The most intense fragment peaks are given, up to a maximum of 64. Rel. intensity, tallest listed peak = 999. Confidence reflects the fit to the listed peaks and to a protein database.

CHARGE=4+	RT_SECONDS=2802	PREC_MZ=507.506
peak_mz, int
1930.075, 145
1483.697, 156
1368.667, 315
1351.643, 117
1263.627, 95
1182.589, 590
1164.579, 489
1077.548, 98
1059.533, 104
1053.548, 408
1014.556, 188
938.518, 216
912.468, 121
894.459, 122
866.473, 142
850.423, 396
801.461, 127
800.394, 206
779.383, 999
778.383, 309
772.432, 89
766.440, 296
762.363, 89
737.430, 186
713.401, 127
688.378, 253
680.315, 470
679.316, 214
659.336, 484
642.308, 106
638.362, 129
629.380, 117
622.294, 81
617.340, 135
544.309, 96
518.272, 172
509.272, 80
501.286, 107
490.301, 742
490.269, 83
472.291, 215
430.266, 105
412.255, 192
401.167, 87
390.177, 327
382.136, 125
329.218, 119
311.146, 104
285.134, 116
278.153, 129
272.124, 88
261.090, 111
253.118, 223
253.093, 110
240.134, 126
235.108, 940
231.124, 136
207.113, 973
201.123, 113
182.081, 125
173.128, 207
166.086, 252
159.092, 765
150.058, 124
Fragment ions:
y2 +FS	253.118
y3 +H	390.177
y4 +K	518.272
y5 +V	617.340
y6 +A	688.378
y7 +L	801.461
y8 +H	938.518
y9 +D	1053.548
y10 +E	1182.589
y11 +W	1368.667
y12 +D	1483.697
b3 +KSL	329.218
b4 +T	430.266
b5 +N	544.309
b6 +D	659.336
y2-H2O	235.108
y10-H2O	1164.579
y11-NH3	1351.643
b4-H2O	412.255
b6-NH3	642.308
internal SL-CO	173.128
internal SL	201.123
internal DH	253.093
internal HF	285.134
internal EDH	382.136
immonium W	159.092
Top candidate: KSLTNDWEDHLAVKHFS (0.99)
PTMs: none
Elemental formula: C91H135N25O28
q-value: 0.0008
Measured neutral mass: 2025.995 Da

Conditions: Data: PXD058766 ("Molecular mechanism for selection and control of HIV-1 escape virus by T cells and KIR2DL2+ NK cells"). Species in the dataset: Homo sapiens and Human immunodeficiency virus 1. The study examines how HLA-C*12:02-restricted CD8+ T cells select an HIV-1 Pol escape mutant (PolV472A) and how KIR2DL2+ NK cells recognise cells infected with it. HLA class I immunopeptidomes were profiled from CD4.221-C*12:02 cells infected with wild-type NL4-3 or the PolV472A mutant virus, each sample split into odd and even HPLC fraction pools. Sample details: strain: CD4.221-C*12:02; material: B lymphoblastoid cells; treatment: HIV-1 NL4-3 PolV472A infection; genotype: virus Pol V472A mutant; time: 3 days post infection; extract: HLA class I peptides (W6/32 immunoprecipitation); fraction: odd fraction pool. Take into account that no protease digestion was applied to these peptides. Instrument | Q Exactive HF.